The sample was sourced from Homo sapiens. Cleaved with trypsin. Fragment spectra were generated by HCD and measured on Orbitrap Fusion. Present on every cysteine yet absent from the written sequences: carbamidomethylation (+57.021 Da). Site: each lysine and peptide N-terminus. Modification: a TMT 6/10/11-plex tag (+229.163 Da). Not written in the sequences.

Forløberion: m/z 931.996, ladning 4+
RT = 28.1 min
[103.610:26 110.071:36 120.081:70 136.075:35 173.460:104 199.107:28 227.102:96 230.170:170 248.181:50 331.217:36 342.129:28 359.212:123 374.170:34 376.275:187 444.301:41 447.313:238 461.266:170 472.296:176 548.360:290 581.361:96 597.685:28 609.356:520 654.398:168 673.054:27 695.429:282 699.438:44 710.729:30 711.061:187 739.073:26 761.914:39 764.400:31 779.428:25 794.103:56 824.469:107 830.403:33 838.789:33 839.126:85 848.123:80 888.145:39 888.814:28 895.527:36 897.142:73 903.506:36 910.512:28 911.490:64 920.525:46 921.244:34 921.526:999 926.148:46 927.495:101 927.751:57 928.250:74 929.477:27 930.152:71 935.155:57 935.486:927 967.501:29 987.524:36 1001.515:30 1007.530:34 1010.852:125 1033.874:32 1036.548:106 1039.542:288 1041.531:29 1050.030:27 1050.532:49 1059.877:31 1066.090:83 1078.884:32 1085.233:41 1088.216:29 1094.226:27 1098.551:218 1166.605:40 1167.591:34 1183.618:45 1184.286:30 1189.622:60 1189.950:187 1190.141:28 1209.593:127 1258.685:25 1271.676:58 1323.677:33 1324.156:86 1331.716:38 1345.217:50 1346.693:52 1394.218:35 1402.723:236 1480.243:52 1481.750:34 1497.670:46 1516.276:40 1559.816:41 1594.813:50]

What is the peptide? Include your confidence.
EIHPPFKPATGRPEDTFYFDPEFTAK
How sure: 99%

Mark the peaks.
mz,ion
110.071,imm. H
120.081,imm. F
136.075,imm. Y
199.107,int PE-CO
227.102,int PE
230.170,cleaved tag
331.217,a1
342.129,int PED
359.212,b1
374.170,int PEF
376.275,y1
444.301,a2
447.313,y2
461.266,y6^2+
472.296,b2
548.360,y3
581.361,a3
609.356,b3
654.398,b7^2+
695.429,y4
699.438,int PPFK
711.061,b15^3+
824.469,y5
848.123,b18^3+
895.527,b12^2+
897.142,b19^3+
903.506,y6-H2O
921.526,y6
927.495,prec-H2O^4+
927.751,prec-H2O^4+ 13C
935.486,b20^3+
1010.852,b22^3+
1036.548,y7
1039.542,y23^3+
1059.877,b23^3+
1066.090,b15^2+
1085.233,y24^3+
1183.618,y8
1190.141,b17^2+
1209.593,y19^2+
1271.676,b18^2+
1345.217,b19^2+
1346.693,y9
1394.218,b20-NH3^2+
1402.723,b20^2+
1594.813,y11

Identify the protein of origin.
Ribosomal protein S6 kinase alpha-3 (RPS6KA3, P51812), residues 339 to 364.

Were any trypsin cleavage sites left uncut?
Missed sites: 0.